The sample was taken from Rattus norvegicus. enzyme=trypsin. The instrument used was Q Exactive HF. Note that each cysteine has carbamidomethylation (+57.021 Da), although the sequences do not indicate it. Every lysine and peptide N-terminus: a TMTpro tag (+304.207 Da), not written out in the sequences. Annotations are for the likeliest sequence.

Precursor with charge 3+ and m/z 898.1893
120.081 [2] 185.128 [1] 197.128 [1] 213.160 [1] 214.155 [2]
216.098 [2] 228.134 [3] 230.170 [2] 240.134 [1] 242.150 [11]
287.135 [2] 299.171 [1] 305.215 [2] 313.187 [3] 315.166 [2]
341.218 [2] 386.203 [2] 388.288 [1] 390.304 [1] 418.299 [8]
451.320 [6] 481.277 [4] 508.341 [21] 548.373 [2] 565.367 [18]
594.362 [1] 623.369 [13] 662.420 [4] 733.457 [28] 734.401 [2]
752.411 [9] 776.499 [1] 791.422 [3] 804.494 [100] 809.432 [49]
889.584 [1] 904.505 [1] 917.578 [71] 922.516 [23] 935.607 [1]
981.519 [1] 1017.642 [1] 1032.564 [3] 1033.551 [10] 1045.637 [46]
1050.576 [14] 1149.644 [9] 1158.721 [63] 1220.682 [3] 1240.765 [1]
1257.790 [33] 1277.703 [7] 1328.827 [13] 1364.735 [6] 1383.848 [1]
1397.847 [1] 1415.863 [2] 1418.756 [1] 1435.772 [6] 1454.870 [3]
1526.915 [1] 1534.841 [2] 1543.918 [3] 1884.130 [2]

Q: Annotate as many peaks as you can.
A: y1 +K (451.320) | y2 +G (508.341) | y3 +D (623.369) | y4 +E (752.411) | y5 +G (809.432) | y6 +L (922.516) | y7 +Q (1050.576) | y8 +V (1149.644) | y9 +A (1220.682) | y10 +G (1277.703) | y11 +S (1364.735) | y12 +A (1435.772) | y13 +V (1534.841) | b1 +I (418.299) | b2 +F (565.367) | b3 +P (662.420) | b4 +A (733.457) | b5 +A (804.494) | b6 +L (917.578) | b7 +Q (1045.637) | b8 +L (1158.721) | b9 +V (1257.790) | b10 +A (1328.827) | b11 +S (1415.863) | b13 +GA (1543.918) | b16 +VQL (1884.130) | y4-H2O (734.401) | y5-H2O (791.422) | y6-H2O (904.505) | y7-H2O (1032.564) | y7-NH3 (1033.551) | y12-NH3 (1418.756) | b9-NH3 (1240.765) | b11-H2O (1397.847) | b12-H2O (1454.870) | a1 (390.304) | a5 (776.499) | a6 (889.584) | a7 (1017.642) | internal AL (185.128) | internal LV (213.160) | internal LQ-CO (214.155) | internal ASG (216.098) | internal VQ (228.134) | internal PAA (240.134) | internal LQ (242.150) | internal ASGA (287.135) | internal AVQ (299.171) | internal ALQ (313.187) | internal VASG (315.166) | internal QLV (341.218) | internal PAALQ (481.277) | internal PAALQL (594.362) | Imm-F (120.081) | intact tag (305.215)

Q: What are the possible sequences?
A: IFPAALQLVASGAVQLGEDGK (confident)